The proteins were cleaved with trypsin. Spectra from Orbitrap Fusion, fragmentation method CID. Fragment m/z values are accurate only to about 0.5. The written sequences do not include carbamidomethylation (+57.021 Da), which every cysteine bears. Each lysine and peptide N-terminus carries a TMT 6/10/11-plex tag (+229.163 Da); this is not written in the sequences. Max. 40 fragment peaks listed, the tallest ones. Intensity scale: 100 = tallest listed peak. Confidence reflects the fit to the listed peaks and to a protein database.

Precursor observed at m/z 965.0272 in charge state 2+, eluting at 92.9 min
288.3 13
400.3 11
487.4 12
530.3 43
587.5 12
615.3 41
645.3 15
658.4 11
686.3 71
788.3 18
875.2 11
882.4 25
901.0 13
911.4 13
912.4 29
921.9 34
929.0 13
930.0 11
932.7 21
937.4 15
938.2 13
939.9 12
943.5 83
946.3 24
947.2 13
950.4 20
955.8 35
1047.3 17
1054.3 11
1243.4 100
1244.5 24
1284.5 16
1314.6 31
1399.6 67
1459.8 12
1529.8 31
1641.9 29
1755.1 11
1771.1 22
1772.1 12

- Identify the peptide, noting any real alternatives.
  GISQAPVTATEDLEIR - very high, 99%

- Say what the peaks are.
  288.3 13 y2
400.3 11 b2
487.4 12 b3
530.3 43 y4
587.5 12 unknown
615.3 41 b4
645.3 15 y5
658.4 11 unknown
686.3 71 b5
788.3 18 unknown
875.2 11 y7
882.4 25 b7
901.0 13 unknown
911.4 13 unknown
912.4 29 unknown
921.9 34 unknown
929.0 13 unknown
930.0 11 unknown
932.7 21 unknown
937.4 15 unknown
938.2 13 unknown
939.9 12 unknown
943.5 83 unknown
946.3 24 y8
947.2 13 y8 isotope
950.4 20 unknown
955.8 35 precursor-H2O++
1047.3 17 y9
1054.3 11 b9
1243.4 100 y11
1244.5 24 y11 isotope
1284.5 16 b11
1314.6 31 y12
1399.6 67 b12
1459.8 12 unknown
1529.8 31 y14
1641.9 29 b14
1755.1 11 b15
1771.1 22 unknown
1772.1 12 unknown

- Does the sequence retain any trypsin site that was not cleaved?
  Zero missed sites.

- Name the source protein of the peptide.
  AarF domain-containing protein kinase 1 (ADCK1, Q86TW2), residues 399 to 414.

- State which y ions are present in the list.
  y2, y4, y5, y7, y8, y9, y11, y12 and y14.